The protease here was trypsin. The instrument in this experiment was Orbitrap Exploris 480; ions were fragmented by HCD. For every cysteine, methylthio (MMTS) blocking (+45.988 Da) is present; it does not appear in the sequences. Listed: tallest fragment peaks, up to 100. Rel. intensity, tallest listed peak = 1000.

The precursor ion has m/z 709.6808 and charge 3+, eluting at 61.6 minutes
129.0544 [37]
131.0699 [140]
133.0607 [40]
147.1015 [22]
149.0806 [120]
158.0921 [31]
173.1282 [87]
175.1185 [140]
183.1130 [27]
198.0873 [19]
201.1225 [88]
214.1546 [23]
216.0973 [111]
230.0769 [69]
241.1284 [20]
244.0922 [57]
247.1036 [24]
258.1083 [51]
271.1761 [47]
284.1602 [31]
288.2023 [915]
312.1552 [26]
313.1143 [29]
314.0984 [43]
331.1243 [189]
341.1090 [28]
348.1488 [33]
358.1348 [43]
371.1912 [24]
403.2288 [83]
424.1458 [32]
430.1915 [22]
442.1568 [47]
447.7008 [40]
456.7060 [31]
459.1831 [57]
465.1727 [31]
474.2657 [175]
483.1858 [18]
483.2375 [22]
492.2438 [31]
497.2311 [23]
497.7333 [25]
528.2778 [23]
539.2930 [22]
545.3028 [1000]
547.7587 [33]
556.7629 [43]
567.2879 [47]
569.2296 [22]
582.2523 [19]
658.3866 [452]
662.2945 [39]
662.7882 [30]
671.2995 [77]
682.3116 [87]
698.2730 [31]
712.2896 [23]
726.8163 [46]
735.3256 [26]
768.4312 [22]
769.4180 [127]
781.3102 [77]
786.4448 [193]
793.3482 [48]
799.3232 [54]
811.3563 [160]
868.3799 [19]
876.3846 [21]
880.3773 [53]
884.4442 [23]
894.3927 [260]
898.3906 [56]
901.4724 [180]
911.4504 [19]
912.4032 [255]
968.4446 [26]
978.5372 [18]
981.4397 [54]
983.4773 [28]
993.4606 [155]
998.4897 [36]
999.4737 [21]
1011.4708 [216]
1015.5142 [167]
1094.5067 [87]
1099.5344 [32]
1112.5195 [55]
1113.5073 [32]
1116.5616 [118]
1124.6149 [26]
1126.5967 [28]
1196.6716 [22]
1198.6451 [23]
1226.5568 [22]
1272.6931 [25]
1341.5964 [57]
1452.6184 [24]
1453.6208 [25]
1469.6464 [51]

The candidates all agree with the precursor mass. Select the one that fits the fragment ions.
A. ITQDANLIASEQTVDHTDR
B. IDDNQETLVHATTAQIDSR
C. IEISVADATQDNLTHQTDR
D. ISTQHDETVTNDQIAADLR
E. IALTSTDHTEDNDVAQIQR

ISTQHDETVTNDQIAADLR, option D. Matched b and y ion counts: 1 for A, 2 for B, 3 for C, 24 for D and 1 for E.

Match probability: 99%
Assigned peaks: y1-NH3 158.09, a2 173.13, y1 175.12, b2-H2O 183.11, internal-TN-H2O 198.09, b2 201.12, internal-TN 216.10, internal-ND 230.08, internal-DQ 244.09, internal-AAD 258.11, y2-NH3 271.18, b3-H2O 284.16, y2 288.20, internal-TND-H2O 313.11, internal-TND 331.12, internal-NDQ 358.13, internal-IAAD 371.19, y3 403.23, internal-VTND 430.19, b8-H2O++ 447.70, b8++ 456.71, internal-TNDQ 459.18, y4 474.27, internal-HDET 483.19, b9-H2O++ 497.23, b9-H2O++ 13C 497.73, y5-NH3 528.28, a5 539.29, y5 545.30, b10-H2O++ 547.76, b10++ 556.76, b5 567.29, y6 658.39, b12-H2O++ 662.29, b12-NH3++ 662.79, b12++ 671.30, b6 682.31, b13-NH3++ 726.82, b13++ 735.33, y7-H2O 768.43, y7-NH3 769.42, y7 786.44, b7-H2O 793.35, b7 811.36, y8-NH3 884.44, b8-H2O 894.39, y8 901.47, b8 912.40, b18-NH3++ 968.44, a9 983.48, b9-H2O 993.46, y9-NH3 998.49, b9 1011.47, y9 1015.51, b10-H2O 1094.51, y10-NH3 1099.53, b10 1112.52, y10 1116.56, b11 1226.56, b12 1341.60, b13-NH3 1452.62, b13-NH3 13C 1453.62, b13 1469.65